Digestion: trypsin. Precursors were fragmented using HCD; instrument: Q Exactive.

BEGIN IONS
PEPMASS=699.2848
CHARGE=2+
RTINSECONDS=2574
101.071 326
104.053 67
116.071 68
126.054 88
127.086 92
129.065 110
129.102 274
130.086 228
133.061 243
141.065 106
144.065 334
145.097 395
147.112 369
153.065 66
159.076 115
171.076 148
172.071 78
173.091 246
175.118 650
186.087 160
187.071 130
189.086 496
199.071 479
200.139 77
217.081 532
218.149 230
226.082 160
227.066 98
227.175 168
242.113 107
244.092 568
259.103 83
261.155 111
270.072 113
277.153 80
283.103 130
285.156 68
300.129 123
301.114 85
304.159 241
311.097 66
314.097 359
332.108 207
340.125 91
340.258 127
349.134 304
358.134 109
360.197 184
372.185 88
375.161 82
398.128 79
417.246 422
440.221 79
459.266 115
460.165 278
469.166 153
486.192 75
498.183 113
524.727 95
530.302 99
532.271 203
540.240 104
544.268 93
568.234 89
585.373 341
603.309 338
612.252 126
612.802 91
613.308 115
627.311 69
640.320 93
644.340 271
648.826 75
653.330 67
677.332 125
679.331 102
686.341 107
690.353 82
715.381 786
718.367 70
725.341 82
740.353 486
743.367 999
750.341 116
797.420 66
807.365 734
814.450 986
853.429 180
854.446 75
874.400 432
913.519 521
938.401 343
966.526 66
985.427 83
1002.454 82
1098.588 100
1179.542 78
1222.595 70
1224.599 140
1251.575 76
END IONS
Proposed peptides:
1. DTDQMGM[Oxidation]ADIER, 0.99
Precursor error: -3.5 ppm
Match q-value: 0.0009
Ions assigned:
| m/z | ion |
|---|---|
| 743.37 | y7-CH4SO |
| 807.37 | y7 |
| 175.12 | y1 |
| 217.08 | b2 |
| 189.09 | a2 |
| 199.07 | b2-H2O |
| 874.40 | y8-CH4SO |
| 417.25 | y3 |
| 314.10 | b3-H2O |
| 938.40 | y8 |
| 603.31 | y5 |
| 101.07 | Q immonium |
| 460.17 | b4 |
| 304.16 | y2 |
| 332.11 | b3 |
| 532.27 | y4 |
| 750.34 | y6 |
| 686.34 | y6-CH4SO |
| 524.73 | y9-H2O++ |
| 104.05 | M immonium |
Likely interfering peptide: ADNGQVVANAVGQR/2 at m/z 699.85, with b2 187.07, b3 301.11, b4 358.13, y3 360.20, y4 459.27, b5 486.19, y5 530.30, y7 715.38, y8 814.45, y9 913.52, b13 1224.60